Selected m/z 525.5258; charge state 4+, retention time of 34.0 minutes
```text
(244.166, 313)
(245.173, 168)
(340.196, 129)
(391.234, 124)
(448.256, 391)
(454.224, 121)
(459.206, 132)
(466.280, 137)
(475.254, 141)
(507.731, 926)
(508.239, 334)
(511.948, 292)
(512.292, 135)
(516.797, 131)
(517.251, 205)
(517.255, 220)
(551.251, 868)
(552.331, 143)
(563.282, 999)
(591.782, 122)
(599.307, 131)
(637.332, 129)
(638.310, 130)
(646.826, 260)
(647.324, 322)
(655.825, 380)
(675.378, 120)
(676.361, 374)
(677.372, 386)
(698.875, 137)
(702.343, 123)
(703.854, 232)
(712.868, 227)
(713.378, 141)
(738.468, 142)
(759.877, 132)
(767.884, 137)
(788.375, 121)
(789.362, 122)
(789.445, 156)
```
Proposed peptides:
1. KHSLVNEEMKNIIDGFPK 0.99
PTMs: none
Calculated monoisotopic mass: 2098.0881 Da
Precursor mass error: -6.7 ppm
Matched intensity: 44%
Bond coverage: 9 of 17
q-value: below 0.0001
What each peak is: 244.166 y2, 340.196 b6²⁺, 391.234 y3, 448.256 y4, 466.280 b4, 475.254 b12³⁺, 563.282 y5, 637.332 y11-H2O²⁺, 646.826 b11-H2O²⁺, 647.324 b11-NH3²⁺, 655.825 b11²⁺, 676.361 y6, 702.343 y12-NH3²⁺, 703.854 b12-NH3²⁺, 767.884 y13²⁺, 789.445 y7

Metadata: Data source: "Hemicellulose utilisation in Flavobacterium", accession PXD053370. This one is from Flavobacterium sp. F52. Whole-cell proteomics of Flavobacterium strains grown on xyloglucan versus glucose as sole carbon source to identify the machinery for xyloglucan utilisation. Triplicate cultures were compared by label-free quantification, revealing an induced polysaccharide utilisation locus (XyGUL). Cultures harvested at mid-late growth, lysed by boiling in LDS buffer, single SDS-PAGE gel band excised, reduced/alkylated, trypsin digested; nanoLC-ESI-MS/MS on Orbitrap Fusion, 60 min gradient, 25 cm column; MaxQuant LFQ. Recorded for this sample: strain: DSM2064 (UW101); material: whole cells; medium: minimal A medium with glucose. The proteins were cleaved with trypsin. The mass spectrometer was Orbitrap Fusion.